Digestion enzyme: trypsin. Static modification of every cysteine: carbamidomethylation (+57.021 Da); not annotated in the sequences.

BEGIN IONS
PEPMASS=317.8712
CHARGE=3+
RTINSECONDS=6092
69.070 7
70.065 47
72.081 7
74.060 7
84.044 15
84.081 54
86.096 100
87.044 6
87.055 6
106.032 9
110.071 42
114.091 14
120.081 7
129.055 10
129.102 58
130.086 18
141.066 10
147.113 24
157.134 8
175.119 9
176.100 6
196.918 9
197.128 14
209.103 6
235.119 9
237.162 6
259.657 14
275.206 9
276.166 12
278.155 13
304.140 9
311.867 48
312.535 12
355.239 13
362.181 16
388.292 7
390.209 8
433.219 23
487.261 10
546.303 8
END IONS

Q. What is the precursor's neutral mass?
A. 950.592 Da; that is (m/z − 1.00728) times 3.

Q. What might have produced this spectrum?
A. ELHALIKK
Probability correct: 0.95

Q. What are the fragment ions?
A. y1 = 147.113, y1++ = 74.060, y2 = 275.206, y3 = 388.292, y6++ = 355.239, y6+++ = 237.162, y1-H2O = 129.102, y1-NH3 = 130.086, b3-H2O = 362.181, b4-H2O = 433.219, b5-H2O = 546.303, precursor-H2O+++ = 311.867, int HA = 209.103, imm. E-H2O = 84.044, imm. K-NH3 = 84.081, imm. L/I = 86.096, imm. H = 110.071